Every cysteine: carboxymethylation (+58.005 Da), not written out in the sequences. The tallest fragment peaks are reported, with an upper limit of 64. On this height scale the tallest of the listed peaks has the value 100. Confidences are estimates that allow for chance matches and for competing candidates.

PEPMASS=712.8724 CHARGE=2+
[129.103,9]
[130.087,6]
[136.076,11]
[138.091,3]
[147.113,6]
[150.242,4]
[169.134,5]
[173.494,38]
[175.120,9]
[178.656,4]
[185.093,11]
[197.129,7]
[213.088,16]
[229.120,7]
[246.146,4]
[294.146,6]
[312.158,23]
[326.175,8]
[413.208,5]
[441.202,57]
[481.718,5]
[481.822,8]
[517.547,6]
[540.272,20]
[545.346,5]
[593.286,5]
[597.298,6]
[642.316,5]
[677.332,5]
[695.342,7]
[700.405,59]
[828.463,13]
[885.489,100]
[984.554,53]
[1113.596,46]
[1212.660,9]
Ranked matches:
- DPVEVGQPSEVLR (0.99)
Modifications: none
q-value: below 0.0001
Source protein: ETS-related transcription factor Elf-1 (Elf1, Q60775)
Protein positions: 357-369
Precursor neutral mass: 1423.730 Da
Marked peaks: 175.12: y1 +R; 700.41: y6; 828.46: y7 +Q; 885.49: y8 +G; 984.55: y9 +V; 1113.60: y10 +E; 1212.66: y11 +V; 213.09: b2 +DP; 312.16: b3 +V; 441.20: b4 +E; 540.27: b5 +V; 597.30: b6 +G; 294.15: b3-H2O; 185.09: a2; 413.21: a4; 169.13: int PV-CO; 197.13: int PV; 229.12: int VE; 326.18: int PVE

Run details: The biological material was derived from Mus musculus. Proteomes of naive CD4+ T cells from eIF4E-BP1/2 double knockout and wild type mice are compared before and after 48 h TCR stimulation. The design tests the effect of loss of the eIF4E-binding proteins and of T cell stimulation. Experimental condition: material: CD4+ T cells. Proteolysis was carried out with trypsin. Run on Orbitrap Fusion.